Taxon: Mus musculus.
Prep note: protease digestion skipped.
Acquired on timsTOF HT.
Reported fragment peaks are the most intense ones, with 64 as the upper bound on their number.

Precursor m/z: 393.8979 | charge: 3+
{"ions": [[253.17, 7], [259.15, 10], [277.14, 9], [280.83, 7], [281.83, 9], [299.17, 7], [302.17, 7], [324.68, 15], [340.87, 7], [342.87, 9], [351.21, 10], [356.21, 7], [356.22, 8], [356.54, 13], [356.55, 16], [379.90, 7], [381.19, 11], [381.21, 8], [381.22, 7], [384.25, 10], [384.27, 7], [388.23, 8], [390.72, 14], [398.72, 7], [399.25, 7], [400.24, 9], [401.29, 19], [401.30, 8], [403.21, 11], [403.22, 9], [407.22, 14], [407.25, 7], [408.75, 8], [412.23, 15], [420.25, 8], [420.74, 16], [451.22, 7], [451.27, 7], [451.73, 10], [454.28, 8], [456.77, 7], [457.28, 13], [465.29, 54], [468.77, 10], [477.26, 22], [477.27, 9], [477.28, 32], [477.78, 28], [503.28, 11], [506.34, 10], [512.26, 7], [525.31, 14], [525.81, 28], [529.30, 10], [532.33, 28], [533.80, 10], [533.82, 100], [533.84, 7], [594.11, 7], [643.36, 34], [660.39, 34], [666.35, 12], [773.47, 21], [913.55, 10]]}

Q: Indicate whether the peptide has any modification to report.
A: Yes - acetylation on the N-terminus.

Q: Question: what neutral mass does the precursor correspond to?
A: Using (m/z − 1.00728) × 3, the mass is 1178.672 Da.

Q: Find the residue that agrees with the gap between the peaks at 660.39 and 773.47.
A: The gap comes to 113.08. The residue that fits is leucine or isoleucine (L/I), residue mass 113.08.

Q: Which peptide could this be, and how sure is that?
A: [Acetyl]-AHRLQMRLL - 0.99

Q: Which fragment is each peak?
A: 324.68: b5^2, 356.21: y8^3, 388.23: p-NH3^3, 401.29: y3, 407.25: int(HRL), 465.29: y7^2, 525.31: y8-NH3^2, 529.30: int(RLQM), 532.33: y4, 533.82: y8^2, 643.36: y5-NH3, 660.39: y5, 773.47: y6